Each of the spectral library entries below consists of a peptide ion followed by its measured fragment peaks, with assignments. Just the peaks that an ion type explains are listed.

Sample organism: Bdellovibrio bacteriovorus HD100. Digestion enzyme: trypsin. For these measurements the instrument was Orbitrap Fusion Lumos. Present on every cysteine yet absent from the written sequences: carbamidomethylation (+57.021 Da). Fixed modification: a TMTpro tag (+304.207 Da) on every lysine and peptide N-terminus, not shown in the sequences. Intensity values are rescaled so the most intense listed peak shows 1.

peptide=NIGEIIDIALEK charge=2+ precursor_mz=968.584
419.257 ... 0.59 = b1, 451.320 ... 0.60 = y1, 532.340 ... 0.50 = b2, 580.362 ... 0.39 = y2, 693.444 ... 0.29 = y3, 718.405 ... 0.84 = b4, 764.481 ... 0.66 = y4, 831.490 ... 0.73 = b5, 877.566 ... 0.45 = y5, 959.576 ... 0.34 = parent-H2O^2
1059.600 ... 1.00 = b7, 1172.681 ... 0.50 = b8, 1243.717 ... 0.35 = b9, 1356.798 ... 0.31 = b10
Chance of being right: 99%

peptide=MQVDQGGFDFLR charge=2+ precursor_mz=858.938
175.118 ... 0.50 = y1, 305.213 ... 0.26 = cleaved tag, 408.256 ... 0.15 = a1, 435.271 ... 1.00 = y3, 436.251 ... 0.25 = b1, 564.313 ... 0.37 = b2, 635.385 ... 0.16 = a3, 663.384 ... 0.14 = b3, 778.408 ... 0.52 = b4, 922.450 ... 0.25 = y8-NH3
939.461 ... 0.66 = y8, 940.471 ... 0.78 = y8 13C, 1054.495 ... 0.13 = y9, 1167.588 ... 0.14 = b8, 1282.614 ... 0.37 = b9
Chance of being right: 99%